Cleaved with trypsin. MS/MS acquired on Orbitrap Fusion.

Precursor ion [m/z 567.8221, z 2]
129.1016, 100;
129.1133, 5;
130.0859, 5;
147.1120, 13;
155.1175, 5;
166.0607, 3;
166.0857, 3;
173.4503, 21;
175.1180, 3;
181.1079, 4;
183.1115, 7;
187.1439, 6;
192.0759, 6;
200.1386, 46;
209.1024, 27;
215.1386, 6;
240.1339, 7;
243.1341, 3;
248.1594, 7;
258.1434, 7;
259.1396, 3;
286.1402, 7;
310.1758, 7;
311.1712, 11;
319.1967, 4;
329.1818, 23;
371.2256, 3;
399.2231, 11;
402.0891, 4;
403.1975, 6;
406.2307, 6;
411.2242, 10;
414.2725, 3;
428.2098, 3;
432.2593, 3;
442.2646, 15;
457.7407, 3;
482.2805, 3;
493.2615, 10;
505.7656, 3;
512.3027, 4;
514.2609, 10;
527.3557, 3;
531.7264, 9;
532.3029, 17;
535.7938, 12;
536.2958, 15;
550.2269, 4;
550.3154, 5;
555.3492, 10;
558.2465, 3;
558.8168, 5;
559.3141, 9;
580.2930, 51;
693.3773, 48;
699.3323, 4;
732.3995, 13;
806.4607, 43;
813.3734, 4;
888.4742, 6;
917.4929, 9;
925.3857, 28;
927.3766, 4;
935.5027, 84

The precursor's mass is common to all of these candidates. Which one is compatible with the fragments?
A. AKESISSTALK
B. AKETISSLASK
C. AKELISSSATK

C, AKELISSSATK.

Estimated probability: 0.99
Fragment matches:
y1-H2O	129.1016
y1-NH3	130.0859
y1	147.1120
b2-NH3	183.1115
b2	200.1386
internal EL-CO	215.1386
internal KE-H2O	240.1339
internal EL	243.1341
y2	248.1594
internal KE	258.1434
b3-H2O	311.1712
y3	319.1967
b3	329.1818
internal KEL	371.2256
y4	406.2307
a4	414.2725
b4	442.2646
y5	493.2615
a5	527.3557
y10²⁺	532.3029
b5	555.3492
parent-H2O²⁺	558.8168
y6	580.2930
y7	693.3773
y8	806.4607
y9-H2O	917.4929
y9	935.5027